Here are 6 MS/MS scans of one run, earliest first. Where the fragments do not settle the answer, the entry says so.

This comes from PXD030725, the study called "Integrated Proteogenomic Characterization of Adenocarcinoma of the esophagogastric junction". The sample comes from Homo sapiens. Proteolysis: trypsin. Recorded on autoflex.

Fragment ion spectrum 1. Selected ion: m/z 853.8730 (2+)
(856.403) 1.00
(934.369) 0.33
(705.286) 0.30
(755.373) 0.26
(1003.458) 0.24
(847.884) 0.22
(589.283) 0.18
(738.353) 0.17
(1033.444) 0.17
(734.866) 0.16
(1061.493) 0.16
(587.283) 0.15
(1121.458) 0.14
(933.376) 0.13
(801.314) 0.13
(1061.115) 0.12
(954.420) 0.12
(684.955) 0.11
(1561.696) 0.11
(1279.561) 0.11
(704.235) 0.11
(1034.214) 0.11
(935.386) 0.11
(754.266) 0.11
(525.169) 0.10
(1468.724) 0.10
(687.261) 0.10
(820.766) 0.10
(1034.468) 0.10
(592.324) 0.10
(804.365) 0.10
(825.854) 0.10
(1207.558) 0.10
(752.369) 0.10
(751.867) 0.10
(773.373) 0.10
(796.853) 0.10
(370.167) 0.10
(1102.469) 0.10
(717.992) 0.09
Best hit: GQGSVSASVTEGQQN[+0.9840]EQ
Confidence in the match: 50%
Other candidates: GQGSVSASVTEGQQ[+0.9840]NEQ (15%); GQGSVSASVTEGQQNEQ[+0.9840] (10%); GQGSVSASVTEGQ[+0.9840]QNEQ (5%)
The fragments leave the site open.
Identified fragments for the leading candidate: b7 (587.283) | y6-NH3 (687.261) | b9-H2O (755.373) | b9 (773.373) | b10-H2O (856.403) | y8 (934.369) | b11 (1003.458) | y9 (1033.444) | y10-H2O (1102.469)

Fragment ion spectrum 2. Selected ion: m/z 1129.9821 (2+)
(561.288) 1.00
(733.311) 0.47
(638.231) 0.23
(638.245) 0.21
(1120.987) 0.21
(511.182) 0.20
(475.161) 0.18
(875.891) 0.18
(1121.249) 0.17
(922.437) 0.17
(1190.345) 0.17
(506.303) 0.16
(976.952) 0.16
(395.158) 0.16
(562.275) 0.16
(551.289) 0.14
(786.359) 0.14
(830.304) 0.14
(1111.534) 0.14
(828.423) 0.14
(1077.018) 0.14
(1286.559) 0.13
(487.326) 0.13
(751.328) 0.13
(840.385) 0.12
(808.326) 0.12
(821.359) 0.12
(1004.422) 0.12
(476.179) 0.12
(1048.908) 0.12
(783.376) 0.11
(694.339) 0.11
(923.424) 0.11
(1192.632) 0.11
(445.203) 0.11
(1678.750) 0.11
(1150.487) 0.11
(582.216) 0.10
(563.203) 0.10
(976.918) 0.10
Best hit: SGYSDAGLGLGDETDEMPSTEK
Confidence in the match: 90%
Identified fragments: b4 (395.158) | y5 (561.288) | b6-H2O (563.203) | b7 (638.245) | b8-H2O (733.311) | b8 (751.328) | parent-H2O++ (1120.987) | y16 (1678.750)

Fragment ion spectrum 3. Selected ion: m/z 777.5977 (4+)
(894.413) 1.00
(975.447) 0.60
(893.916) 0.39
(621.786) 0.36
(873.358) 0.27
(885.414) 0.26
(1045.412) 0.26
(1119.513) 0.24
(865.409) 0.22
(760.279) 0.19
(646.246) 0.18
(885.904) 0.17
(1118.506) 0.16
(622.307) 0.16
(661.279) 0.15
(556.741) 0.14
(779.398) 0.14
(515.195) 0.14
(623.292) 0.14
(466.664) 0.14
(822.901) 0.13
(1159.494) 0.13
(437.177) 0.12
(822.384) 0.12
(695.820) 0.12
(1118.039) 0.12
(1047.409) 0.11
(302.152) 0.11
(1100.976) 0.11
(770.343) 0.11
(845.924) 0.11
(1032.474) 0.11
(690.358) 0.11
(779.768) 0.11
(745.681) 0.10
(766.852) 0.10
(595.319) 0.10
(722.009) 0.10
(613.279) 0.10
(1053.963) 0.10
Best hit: NC[+57.0215]HYANLN[+0.9840]GLYGSTVDHQGVSWYHWK
Confidence in the match: 85%
Identified fragments: SWY internal (437.177) | b5 (646.246) | b11++ (661.279) | y19+++ (745.681) | b6 (760.279) | y14++ (865.409) | b7 (873.358) | y15-NH3++ (885.414) | y15++ (893.916) | y16++ (975.447) | b9 (1045.412)

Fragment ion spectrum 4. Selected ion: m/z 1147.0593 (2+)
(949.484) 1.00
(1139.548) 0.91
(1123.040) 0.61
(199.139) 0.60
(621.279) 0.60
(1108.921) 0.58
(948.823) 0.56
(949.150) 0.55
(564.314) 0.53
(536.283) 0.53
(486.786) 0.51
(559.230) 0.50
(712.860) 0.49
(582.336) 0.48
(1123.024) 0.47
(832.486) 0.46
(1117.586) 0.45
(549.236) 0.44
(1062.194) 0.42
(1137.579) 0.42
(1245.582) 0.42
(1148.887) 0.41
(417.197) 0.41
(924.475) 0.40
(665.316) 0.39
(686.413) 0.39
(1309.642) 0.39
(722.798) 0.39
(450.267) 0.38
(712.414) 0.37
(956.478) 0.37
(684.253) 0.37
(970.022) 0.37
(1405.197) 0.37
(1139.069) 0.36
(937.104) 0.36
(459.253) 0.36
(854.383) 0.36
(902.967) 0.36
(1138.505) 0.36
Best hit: [+26.0157]-LSLQNC[+57.0215]C[+57.0215]LTGAGC[+57.0215]GVLSSTLR
Confidence in the match: 35%
Identified fragments: b4-H2O (450.267) | y4-NH3 (459.253) | b5-H2O (564.314) | b5 (582.336) | y8 (832.486)

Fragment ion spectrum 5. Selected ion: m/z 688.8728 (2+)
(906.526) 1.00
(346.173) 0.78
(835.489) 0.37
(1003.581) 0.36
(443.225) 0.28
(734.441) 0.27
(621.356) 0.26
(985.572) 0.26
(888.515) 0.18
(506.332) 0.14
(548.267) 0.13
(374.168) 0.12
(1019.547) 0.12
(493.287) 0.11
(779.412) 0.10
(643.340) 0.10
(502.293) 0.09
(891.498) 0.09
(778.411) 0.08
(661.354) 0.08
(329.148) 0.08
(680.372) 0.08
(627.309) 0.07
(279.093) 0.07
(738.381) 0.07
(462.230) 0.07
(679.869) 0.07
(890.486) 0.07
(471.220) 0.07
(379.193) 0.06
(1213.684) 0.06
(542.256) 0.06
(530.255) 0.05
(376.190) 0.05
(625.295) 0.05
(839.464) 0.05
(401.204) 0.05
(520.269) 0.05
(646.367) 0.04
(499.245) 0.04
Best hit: YD[-18.0106]LPATIDFIVK
Confidence in the match: 80%
Identified fragments: a3 (346.173) | b3 (374.168) | D[-18.0106]LPA internal (379.193) | ATID internal (401.204) | a4 (443.225) | b4 (471.220) | y9-H2O++ (493.287) | y9++ (502.293) | y4 (506.332) | b5 (542.256) | y5 (621.356) | b6-H2O (625.295) | parent-H2O++ (679.869) | parent-NH3++ (680.372) | y6 (734.441) | b7-H2O (738.381) | y7 (835.489) | y8-H2O (888.515) | y8 (906.526) | y9-H2O (985.572) | y9 (1003.581) | y11 (1213.684)

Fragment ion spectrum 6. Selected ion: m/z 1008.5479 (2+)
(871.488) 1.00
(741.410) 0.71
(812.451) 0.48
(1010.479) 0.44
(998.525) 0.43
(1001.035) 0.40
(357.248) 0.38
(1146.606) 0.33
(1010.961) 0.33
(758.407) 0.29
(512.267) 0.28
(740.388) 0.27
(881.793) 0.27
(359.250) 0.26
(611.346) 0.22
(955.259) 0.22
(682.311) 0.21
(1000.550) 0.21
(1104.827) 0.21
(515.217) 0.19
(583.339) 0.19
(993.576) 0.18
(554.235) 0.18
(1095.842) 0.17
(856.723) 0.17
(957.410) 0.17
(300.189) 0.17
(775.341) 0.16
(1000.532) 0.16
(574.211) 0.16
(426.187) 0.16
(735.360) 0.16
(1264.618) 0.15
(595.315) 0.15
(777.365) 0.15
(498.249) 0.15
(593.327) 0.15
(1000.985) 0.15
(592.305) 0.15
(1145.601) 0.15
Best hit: not identified